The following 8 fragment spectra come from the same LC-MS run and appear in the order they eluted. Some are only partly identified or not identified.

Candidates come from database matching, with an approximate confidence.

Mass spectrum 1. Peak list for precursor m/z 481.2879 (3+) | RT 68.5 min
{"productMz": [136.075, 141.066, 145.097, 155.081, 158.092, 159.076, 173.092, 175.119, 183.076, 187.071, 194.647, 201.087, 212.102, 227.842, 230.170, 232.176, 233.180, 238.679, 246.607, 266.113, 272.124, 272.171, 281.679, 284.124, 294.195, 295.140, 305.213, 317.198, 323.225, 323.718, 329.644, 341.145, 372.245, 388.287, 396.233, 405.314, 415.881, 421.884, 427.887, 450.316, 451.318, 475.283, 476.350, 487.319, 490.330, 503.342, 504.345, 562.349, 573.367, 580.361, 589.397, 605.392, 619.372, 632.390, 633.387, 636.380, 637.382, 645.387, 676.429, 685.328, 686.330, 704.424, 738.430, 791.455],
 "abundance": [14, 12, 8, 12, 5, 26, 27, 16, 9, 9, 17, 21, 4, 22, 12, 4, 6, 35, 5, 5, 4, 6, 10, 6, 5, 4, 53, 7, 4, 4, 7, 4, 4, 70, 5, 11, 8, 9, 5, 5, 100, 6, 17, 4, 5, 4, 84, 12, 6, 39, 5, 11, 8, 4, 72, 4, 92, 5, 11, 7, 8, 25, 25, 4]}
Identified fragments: [(451.318, "y1 +K(+304.21)"), (580.361, "y2 +E"), (637.382, "y3 +G"), (738.430, "y4 +T"), (504.345, "b2 +K(+304.21)A"), (633.387, "b3 +E"), (317.198, "b3^2"), (704.424, "b4 +A"), (562.349, "y2-18"), (281.679, "y2-18^2"), (619.372, "y3-18"), (791.455, "y5-18"), (396.233, "y5-18^2"), (487.319, "b2-17"), (405.314, "a1"), (476.350, "a2"), (605.392, "a3"), (676.429, "a4"), (475.283, "precursor-18^3"), (141.066, "int(TG-18)"), (145.097, "int(AT-28)"), (155.081, "int(AT-18)"), (159.076, "int(TG)"), (173.092, "int(AT)"), (183.076, "int(AE-18)"), (187.071, "int(GE)"), (201.087, "int(AE)"), (272.124, "int(AEA)"), (305.213, "whole tag")]
Suggested sequence: K(+304.21)AEATGEK(+304.21)
Estimated confidence: 85%
Competing matches: (+304.21)-KAEATGEK(+304.21) (prob. 10%)
Modified residues: a TMTpro tag on K1 and a TMTpro tag on K8 | Molecular formula: C50[13C]14H110N12[15N]4O20 | Calculated mass: 1440.8433 Da | Error: -1.0 ppm | Measured neutral mass: 1440.842 Da

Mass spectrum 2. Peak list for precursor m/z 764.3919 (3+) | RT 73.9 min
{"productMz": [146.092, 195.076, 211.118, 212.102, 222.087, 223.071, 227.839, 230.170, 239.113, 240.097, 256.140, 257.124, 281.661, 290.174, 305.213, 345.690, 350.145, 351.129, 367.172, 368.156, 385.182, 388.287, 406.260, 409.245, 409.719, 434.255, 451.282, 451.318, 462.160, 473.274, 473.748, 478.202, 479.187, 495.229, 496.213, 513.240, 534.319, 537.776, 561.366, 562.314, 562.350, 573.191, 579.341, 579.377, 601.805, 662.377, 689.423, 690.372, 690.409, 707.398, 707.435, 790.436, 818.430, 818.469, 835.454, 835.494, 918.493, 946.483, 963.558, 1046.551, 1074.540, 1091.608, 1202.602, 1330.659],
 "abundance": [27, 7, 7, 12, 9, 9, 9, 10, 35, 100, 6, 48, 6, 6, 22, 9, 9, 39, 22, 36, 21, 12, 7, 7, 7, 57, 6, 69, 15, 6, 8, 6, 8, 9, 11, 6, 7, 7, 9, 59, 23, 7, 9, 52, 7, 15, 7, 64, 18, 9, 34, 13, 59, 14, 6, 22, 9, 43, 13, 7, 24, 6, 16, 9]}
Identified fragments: [(562.314, "b2 +(+304.21)-QE"), (690.372, "b3 +Q"), (818.430, "b4 +Q"), (946.483, "b5 +Q"), (1074.540, "b6 +Q"), (1202.602, "b7 +Q"), (534.319, "a2"), (662.377, "a3"), (790.436, "a4"), (918.493, "a5"), (1046.551, "a6"), (385.182, "int(QQQ)"), (513.240, "int(QQQQ)"), (305.213, "whole tag")]
Suggested sequence: (+304.21)-QEQQQQQVAREM(+15.99)ALQR
Estimated confidence: 55%
Competing matches: none of these (prob. 45%)
Measured neutral mass: 2290.154 Da

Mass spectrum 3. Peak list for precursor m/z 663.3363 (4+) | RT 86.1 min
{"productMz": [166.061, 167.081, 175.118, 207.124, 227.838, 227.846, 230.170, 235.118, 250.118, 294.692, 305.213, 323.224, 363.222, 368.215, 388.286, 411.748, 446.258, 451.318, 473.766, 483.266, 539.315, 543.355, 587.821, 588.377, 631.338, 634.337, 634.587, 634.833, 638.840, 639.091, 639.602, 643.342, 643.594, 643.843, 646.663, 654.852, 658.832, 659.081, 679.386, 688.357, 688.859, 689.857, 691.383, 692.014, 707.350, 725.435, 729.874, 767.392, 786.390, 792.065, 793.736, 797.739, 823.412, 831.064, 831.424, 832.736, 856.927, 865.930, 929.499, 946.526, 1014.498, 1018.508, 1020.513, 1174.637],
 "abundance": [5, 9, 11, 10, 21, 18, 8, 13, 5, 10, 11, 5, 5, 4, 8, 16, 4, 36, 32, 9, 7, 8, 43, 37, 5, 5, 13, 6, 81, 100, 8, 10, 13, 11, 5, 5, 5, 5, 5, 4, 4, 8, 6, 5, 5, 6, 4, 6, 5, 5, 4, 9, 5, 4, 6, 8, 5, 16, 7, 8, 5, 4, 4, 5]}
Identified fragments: [(451.318, "y1 +K(+304.21)"), (588.377, "y2 +H"), (294.692, "y2^2"), (725.435, "y3 +H"), (363.222, "y3^2"), (411.748, "y4^2 +P"), (946.526, "b6"), (473.766, "b6^2"), (1174.637, "b8 +LN(+0.98)"), (587.821, "b8^2"), (446.258, "y5-18^2"), (689.857, "y10-98^2"), (543.355, "b2-17"), (929.499, "b6-17"), (729.874, "b11-98^2"), (865.930, "b14-98^2"), (638.840, "precursor-98^4"), (658.832, "precursor-18^4"), (659.081, "precursor-17^4"), (207.124, "int(PH-28)"), (235.118, "int(PH)"), (305.213, "whole tag"), (639.091, "precursor-98^4+i")]
Suggested sequence: (+304.21)-VRPSSDLN(+0.98)NS(+79.97)TGQSPHHK(+304.21)
Estimated confidence: 75%
Competing matches: none of these (prob. 25%)
Measured neutral mass: 2649.316 Da

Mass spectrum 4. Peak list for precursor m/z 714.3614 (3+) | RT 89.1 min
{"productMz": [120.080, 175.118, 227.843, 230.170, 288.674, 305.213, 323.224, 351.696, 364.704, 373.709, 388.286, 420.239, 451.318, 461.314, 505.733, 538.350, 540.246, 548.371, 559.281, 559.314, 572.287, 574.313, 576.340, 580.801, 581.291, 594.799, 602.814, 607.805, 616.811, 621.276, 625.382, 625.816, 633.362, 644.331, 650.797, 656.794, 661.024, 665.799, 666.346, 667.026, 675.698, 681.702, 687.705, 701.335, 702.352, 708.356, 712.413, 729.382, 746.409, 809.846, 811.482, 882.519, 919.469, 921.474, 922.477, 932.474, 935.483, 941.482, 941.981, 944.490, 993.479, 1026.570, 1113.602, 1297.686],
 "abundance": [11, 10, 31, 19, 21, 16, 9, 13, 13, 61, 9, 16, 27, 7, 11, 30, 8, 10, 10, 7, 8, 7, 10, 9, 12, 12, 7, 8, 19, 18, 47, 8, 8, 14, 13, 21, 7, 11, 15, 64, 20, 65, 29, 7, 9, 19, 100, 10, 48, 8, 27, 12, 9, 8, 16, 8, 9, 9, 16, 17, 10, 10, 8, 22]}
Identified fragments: [(451.318, "y1 +K(+304.21)"), (538.350, "y2 +S"), (625.382, "y3 +S"), (712.413, "y4 +S"), (811.482, "y5 +V"), (882.519, "y6 +A"), (1026.570, "y8 +GS"), (1113.602, "y9 +S"), (1297.686, "y11 +PS"), (461.314, "b1 +(+304.21)-R"), (576.340, "b2 +D"), (288.674, "b2^2"), (665.799, "b10^2"), (559.314, "b2-17"), (746.409, "b4-98"), (373.709, "b4-98^2"), (505.733, "b6-18^2"), (581.291, "b9-98^2"), (621.276, "b9-18^2"), (616.811, "b10-98^2"), (656.794, "b10-18^2"), (666.346, "b11-98^2"), (681.702, "precursor-98^3"), (708.356, "precursor-18^3"), (305.213, "whole tag")]
Suggested sequence: (+304.21)-RDTS(+79.97)PSSGSAVSSSK(+304.21)
Estimated confidence: 95%
Competing matches: none found
Modified residues: a TMTpro tag on the N-terminus, phosphorylation on S4 and a TMTpro tag on K15 | Molecular formula: C72[13C]14H148N21[15N]4O35P | Calculated mass: 2140.0658 Da | Error: -1.6 ppm | Measured neutral mass: 2140.062 Da

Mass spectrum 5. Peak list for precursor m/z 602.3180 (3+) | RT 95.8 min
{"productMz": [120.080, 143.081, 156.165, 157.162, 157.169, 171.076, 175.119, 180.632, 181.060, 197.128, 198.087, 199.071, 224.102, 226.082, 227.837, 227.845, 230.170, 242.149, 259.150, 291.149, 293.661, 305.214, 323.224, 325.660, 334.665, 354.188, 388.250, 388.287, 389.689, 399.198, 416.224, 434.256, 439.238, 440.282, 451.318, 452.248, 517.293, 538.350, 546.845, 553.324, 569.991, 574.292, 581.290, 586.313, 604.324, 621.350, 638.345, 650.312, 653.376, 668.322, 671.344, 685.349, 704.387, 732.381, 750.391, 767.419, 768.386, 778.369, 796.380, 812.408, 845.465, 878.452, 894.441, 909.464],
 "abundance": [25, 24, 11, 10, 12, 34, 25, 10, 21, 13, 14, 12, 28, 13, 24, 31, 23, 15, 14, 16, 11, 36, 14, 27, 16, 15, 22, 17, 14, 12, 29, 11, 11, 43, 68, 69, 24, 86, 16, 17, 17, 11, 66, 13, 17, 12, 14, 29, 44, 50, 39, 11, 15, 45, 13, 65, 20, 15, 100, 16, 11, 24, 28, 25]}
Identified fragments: [(451.318, "y1 +K(+304.21)"), (538.350, "y2 +S"), (653.376, "y3 +D"), (767.419, "y4 +N"), (452.248, "b1 +(+304.21)-M(+15.99)"), (581.290, "b2 +E"), (668.322, "b3 +S"), (796.380, "b4 +Q"), (909.464, "b5 +L"), (750.391, "y4-17"), (878.452, "y5-17"), (439.238, "y5-18^2"), (517.293, "b2-64"), (604.324, "b3-64"), (650.312, "b3-18"), (732.381, "b4-64"), (778.369, "b4-18"), (845.465, "b5-64"), (768.386, "a4"), (242.149, "int(QL)"), (305.214, "whole tag")]
Suggested sequence: (+304.21)-M(+15.99)ESQLQNDSK(+304.21) selected as M+1
Estimated confidence: 99%
Competing matches: none found
Modified residues: a TMTpro tag on the N-terminus, oxidation on M1 and a TMTpro tag on K10 | Molecular formula: C62[13C]14H128N16[15N]4O27S | Calculated mass: 1802.9330 Da | Measured neutral mass: 1803.932 Da (M+1 peak)

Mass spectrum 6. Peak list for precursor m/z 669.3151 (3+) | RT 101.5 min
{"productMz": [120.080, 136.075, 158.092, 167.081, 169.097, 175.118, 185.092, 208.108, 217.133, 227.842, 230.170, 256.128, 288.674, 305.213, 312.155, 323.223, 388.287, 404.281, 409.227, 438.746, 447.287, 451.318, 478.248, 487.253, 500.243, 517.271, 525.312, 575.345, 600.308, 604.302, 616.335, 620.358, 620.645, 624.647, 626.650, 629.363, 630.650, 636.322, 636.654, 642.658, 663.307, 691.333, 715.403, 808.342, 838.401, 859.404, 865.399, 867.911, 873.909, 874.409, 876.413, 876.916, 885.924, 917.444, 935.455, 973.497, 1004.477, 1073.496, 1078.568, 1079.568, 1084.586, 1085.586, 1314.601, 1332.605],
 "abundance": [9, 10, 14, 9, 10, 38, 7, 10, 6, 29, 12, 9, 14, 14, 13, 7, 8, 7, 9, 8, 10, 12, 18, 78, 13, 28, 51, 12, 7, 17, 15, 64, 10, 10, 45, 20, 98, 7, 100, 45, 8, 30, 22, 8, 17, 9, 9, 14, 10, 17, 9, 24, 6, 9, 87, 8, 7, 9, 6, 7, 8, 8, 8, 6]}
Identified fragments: [(175.118, "y1 +R"), (517.271, "y5"), (604.302, "y6 +S"), (691.333, "y7 +S"), (838.401, "y8 +F"), (935.455, "y9 +P"), (288.674, "b2^2 +(+304.21)-RN(+0.98)"), (158.092, "y1-17"), (500.243, "y5-17"), (917.444, "y9-18"), (1004.477, "y10-18"), (1332.605, "y14-98"), (616.335, "b3-17"), (973.497, "b7-98"), (487.253, "b7-98^2"), (636.654, "precursor-98^3"), (663.307, "precursor-18^3"), (256.128, "int(SPA)"), (120.080, "imm(F)"), (305.213, "whole tag")]
Suggested sequence: (+304.21)-RN(+0.98)GPS(+79.97)SSPFSSPASSR
Estimated confidence: 90%
Competing matches: none found
Modified residues: a TMTpro tag on the N-terminus, deamidation on N2 and phosphorylation on S5 | Molecular formula: C74[13C]7H130N23[15N]2O32P | Calculated mass: 2004.9227 Da | Error: +0.4 ppm | Measured neutral mass: 2004.923 Da

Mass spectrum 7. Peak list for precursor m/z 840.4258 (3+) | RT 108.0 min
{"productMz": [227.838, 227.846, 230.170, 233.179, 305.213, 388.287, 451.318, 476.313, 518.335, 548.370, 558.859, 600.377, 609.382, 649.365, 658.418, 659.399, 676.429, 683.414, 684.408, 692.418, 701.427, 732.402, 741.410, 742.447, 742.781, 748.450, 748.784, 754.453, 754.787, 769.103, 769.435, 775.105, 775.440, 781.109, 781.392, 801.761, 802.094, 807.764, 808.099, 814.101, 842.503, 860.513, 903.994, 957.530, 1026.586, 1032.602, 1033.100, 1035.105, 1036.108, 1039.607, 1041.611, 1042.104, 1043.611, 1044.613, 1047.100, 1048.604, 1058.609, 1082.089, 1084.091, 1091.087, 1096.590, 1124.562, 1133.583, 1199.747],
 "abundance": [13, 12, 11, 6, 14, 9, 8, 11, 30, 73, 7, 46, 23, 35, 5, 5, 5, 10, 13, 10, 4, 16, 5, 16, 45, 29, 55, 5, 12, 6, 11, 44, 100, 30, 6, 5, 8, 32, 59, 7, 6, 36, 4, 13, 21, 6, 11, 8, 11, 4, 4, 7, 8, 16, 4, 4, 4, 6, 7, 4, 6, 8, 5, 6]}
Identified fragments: [(451.318, "y1 +K(+304.21)"), (548.370, "y2 +P"), (676.429, "y3 +Q"), (860.513, "y5 +PS"), (1124.562, "y7 +PS(+79.97)"), (518.335, "b2 +(+304.21)-GR"), (658.418, "y3-18"), (659.399, "y3-17"), (842.503, "y5-18"), (1026.586, "y7-98"), (684.408, "b4-98"), (558.859, "b5-98^2"), (649.365, "b6-98^2"), (781.392, "b8-98^2"), (807.764, "precursor-98^3"), (305.213, "whole tag"), (808.099, "precursor-98^3+i")]
Suggested sequence: (+304.21)-GRPS(+79.97)K(+304.21)T(+79.97)PS(+79.97)PSQPK(+304.21)
Estimated confidence: 95%
Competing matches: none found
Modified residues: a TMTpro tag on the N-terminus, phosphorylation on S4, a TMTpro tag on K5, phosphorylation on T6, phosphorylation on S8 and a TMTpro tag on K13 | Molecular formula: C82[13C]21H177N22[15N]6O37P3 | Calculated mass: 2518.2569 Da | Error: -0.5 ppm | Measured neutral mass: 2518.256 Da

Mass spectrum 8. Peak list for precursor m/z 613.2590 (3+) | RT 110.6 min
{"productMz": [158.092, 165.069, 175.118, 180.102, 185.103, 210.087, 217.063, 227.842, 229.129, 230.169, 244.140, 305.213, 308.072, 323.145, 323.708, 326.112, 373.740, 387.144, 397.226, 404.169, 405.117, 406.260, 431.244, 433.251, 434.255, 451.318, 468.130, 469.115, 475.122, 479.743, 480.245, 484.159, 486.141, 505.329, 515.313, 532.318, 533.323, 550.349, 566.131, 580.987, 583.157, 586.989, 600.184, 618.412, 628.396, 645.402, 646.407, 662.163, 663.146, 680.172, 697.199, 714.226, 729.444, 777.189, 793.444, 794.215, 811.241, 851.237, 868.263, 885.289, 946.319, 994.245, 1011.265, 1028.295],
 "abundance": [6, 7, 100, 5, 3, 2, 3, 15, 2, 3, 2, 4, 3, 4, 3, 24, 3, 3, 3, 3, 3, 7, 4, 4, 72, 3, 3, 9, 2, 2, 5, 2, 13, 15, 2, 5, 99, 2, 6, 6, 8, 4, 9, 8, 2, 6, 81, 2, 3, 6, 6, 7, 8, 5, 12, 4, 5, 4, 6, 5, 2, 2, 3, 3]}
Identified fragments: [(175.118, "y1 +R"), (326.112, "y2 +C(+47.98)"), (486.141, "y3 +C(+57.02)"), (600.184, "y4 +N"), (714.226, "y5 +N"), (885.289, "y7 +GN"), (434.255, "b1 +(+304.21)-E"), (533.323, "b2 +V"), (646.407, "b3 +L"), (793.444, "b4 +M(+15.99)"), (158.092, "y1-17"), (468.130, "y3-18"), (469.115, "y3-17"), (583.157, "y4-17"), (697.199, "y5-17"), (811.241, "y6-17"), (868.263, "y7-17"), (1028.295, "y8-17"), (515.313, "b2-18"), (628.396, "b3-18"), (729.444, "b4-64"), (406.260, "a1"), (505.329, "a2"), (618.412, "a3"), (308.072, "int(M(+15.99)C(+57.02))"), (305.213, "whole tag")]
Suggested sequence: (+304.21)-EVLM(+15.99)C(+57.02)GNNNC(+57.02)C(+47.98)R
Estimated confidence: 90%
Competing matches: none found
Modified residues: a TMTpro tag on the N-terminus, oxidation on M4, carbamidomethylation on C5, carbamidomethylation on C10 and trioxidation on C11 | Molecular formula: C62[13C]7H117N21[15N]2O27S4 | Calculated mass: 1836.7548 Da | Error: +0.2 ppm | Measured neutral mass: 1836.755 Da

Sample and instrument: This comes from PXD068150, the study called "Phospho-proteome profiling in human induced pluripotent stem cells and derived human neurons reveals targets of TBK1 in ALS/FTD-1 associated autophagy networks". The sample was sourced from Homo sapiens. Conditions of this sample: method: TMTpro 18-plex, Orbitrap HCD MS2. The protease here was trypsin. For these spectra the fragmentation method was HCD.